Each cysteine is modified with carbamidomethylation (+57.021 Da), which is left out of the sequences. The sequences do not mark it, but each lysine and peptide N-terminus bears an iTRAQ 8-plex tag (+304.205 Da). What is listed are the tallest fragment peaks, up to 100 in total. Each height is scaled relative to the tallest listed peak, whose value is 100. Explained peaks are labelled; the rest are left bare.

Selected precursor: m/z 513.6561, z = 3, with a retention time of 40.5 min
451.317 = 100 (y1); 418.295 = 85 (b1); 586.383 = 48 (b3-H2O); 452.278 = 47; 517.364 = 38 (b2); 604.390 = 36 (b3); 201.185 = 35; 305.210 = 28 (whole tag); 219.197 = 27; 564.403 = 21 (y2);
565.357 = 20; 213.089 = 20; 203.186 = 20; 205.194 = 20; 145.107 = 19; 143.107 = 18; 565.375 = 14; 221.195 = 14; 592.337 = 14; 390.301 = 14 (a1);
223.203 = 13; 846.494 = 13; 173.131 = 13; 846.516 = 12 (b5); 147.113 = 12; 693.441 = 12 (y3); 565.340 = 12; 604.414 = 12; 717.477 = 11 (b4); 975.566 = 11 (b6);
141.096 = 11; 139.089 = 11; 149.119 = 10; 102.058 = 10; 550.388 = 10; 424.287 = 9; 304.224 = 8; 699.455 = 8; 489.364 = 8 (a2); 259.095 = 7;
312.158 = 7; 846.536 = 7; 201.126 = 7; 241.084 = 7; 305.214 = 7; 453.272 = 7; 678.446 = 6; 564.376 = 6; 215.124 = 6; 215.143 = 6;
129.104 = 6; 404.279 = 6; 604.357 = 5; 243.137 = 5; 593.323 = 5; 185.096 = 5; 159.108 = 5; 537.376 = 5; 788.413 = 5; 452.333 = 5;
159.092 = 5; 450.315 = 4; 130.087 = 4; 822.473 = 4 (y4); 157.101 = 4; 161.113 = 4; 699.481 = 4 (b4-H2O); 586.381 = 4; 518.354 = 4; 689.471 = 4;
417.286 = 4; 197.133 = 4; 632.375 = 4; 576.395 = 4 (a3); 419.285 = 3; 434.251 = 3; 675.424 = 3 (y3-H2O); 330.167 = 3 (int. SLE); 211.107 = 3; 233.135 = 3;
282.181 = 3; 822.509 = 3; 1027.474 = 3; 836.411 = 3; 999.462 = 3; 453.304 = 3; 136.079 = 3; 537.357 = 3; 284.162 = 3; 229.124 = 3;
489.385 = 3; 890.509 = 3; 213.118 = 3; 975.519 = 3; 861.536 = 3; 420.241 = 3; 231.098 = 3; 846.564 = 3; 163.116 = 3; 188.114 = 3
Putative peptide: LVSLEELK
Assignment confidence: 0.99
Close rivals: none in contention
Formula: C56[13C]14H123N15[15N]2O20; Monoisotopic mass: 1537.9541 Da; Mass error: -4.9 ppm; Share of listed intensity explained: 40%; Bonds covered: 7 of 7; Protein: SH3 domain-containing protein (DSP, A0ABI7XPD1); Taxon: Felis catus; Observed mass: 1537.946 Da

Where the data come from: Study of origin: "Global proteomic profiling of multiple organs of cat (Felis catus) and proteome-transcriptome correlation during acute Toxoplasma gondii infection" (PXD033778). The biological material was derived from Felis catus. Sample details: time: 7 days post-infection. The protease used was trypsin. Instrument = TripleTOF 5600.